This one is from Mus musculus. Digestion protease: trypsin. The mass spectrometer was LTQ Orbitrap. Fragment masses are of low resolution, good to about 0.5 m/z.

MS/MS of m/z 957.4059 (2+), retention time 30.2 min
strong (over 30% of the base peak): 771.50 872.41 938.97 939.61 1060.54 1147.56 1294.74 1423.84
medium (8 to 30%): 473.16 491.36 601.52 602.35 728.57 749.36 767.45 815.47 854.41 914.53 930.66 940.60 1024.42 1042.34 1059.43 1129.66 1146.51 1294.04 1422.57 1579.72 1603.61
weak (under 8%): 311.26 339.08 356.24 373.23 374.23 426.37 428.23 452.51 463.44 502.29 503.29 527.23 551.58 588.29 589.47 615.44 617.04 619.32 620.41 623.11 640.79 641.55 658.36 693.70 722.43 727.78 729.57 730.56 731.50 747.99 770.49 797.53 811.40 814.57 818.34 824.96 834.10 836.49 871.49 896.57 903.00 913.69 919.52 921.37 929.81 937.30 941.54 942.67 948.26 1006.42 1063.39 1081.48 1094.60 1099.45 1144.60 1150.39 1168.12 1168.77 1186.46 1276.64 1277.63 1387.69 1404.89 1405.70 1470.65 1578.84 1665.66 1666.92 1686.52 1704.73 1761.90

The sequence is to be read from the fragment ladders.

With m/z 957.4059 and charge 2+, the precursor has a neutral mass of 1912.797 Da.

The y-ion series, read from the C-terminus, with a start of 19.018 (water plus a proton):
y? 311.26: +292.24 = a gap that fits E + Y (order open)
y? 426.37: +115.11 = D
y? 527.23: +100.86 = T
y? 641.55: +114.32 = N
y? 728.57: +87.02 = S
y? 815.47: +86.90 = S
y? 872.41: +56.94 = G
y? 1060.54: +188.13 = a gap that fits G + M, or S + T (order open)
y? 1147.56: +87.02 = S
y? 1294.74: +147.18 = F
y? 1423.84: +129.10 = E
y? 1579.72: +155.88 = a gap that fits R, or G + V (order open)
y? 1666.92: +87.20 = S
Remaining mass between the last y ion and MH+: 246.88 = a gap that fits C(+57.02) + S (order open)

b ions in order from the N-terminus, measured from a proton (1.007):
b? 491.36: +490.35 = a gap that this step does not resolve
b? 620.41: +129.05 = E
b? 767.45: +147.04 = F
b? 854.41: +86.96 = S
b? 1042.34: +187.93 = a gap that fits G + M, or S + T (order open)
b? 1099.45: +57.11 = G
b? 1186.46: +87.01 = S
b? 1387.69: +201.23 = a gap that fits N + S (order open)
b? 1603.61: +215.92 = a gap that fits D + T, or E + S (order open)
b? 1704.73: +101.12 = T
b? 1761.90: +57.17 = G
Step from the final b ion to the whole peptide (MH+ - H2O): 133.89 = a gap that this step does not resolve

Putting the steps together: <gap 246.88>S<gap 155.88>EFS<gap 187.93>GSSNTDTG<gap 133.89>. This is not a full sequence.

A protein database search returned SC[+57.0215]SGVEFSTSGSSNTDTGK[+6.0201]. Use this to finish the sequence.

246.88: SC[+57.0215], 247.063 by calculation
155.88: GV, 156.090 by calculation
187.93: TS, 188.080 by calculation
133.89: K[+6.0201], 134.115 by calculation
The whole peptide comes to 1912.805 Da, against 1912.797 measured.

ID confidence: very strong, 99%
Matched peaks: {"y3": 311.26, "b4-H2O": 374.23, "y4": 426.37, "b5-H2O": 473.16, "b5": 491.36, "y5": 527.23, "b6-H2O": 602.35, "b6": 620.41, "y6": 641.55, "y7": 728.57, "y7 iso1": 729.57, "b7-H2O": 749.36, "b7": 767.45, "y8-H2O": 797.53, "y8": 815.47, "b8-H2O": 836.49, "b8": 854.41, "y9": 872.41, "b9-H2O": 937.30, "b10-H2O": 1024.42, "b10": 1042.34, "y11": 1060.54, "b11-H2O": 1081.48, "b11": 1099.45, "y12-H2O": 1129.66, "y12": 1147.56, "b12": 1186.46, "y13-H2O": 1276.64, "y13": 1294.74, "b14": 1387.69, "y14-H2O": 1405.70, "y14": 1423.84, "b15-H2O": 1470.65, "y16": 1579.72, "b16": 1603.61, "y17": 1666.92, "b17": 1704.73, "b18": 1761.90}